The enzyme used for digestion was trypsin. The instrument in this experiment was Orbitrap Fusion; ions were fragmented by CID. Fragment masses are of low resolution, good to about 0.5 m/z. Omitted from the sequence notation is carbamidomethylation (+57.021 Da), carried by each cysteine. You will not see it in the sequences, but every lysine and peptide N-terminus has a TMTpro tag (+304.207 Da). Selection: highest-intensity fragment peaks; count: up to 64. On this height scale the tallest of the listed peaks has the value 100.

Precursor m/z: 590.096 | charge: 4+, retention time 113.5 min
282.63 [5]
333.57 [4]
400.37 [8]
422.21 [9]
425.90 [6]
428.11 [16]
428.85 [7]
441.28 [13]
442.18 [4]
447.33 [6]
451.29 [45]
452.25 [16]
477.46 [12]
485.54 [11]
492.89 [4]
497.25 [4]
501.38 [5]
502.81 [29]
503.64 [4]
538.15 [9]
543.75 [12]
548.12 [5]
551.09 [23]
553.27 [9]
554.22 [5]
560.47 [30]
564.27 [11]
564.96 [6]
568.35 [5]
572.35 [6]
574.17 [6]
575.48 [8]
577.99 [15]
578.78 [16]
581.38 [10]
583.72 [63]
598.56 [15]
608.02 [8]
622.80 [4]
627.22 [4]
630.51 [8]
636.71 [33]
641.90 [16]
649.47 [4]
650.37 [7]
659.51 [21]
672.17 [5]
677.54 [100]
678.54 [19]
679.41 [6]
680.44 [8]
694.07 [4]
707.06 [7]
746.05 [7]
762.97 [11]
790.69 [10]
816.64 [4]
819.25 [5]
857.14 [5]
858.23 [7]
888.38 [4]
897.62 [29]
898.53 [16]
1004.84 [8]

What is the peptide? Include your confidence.
#1 MEGDLKAPEVDIK (99%)

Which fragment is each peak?
b7++ = 677.54 | y1 = 451.29 | y6++ = 502.81 | y1 iso1 = 452.25 | b6++ = 641.90 | y11+++ = 598.56 | y2 = 564.27 | b9++ = 790.69 | y7++ = 538.15

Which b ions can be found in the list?
b6, b7 and b9.

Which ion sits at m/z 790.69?
The m/z 790.69 peak is b9++, meaning the first 9 residues (MEGDLKAPE), charge 2+.

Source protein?
Neuroblast differentiation-associated protein AHNAK (AHNAK, Q09666), residues 4026 to 4038.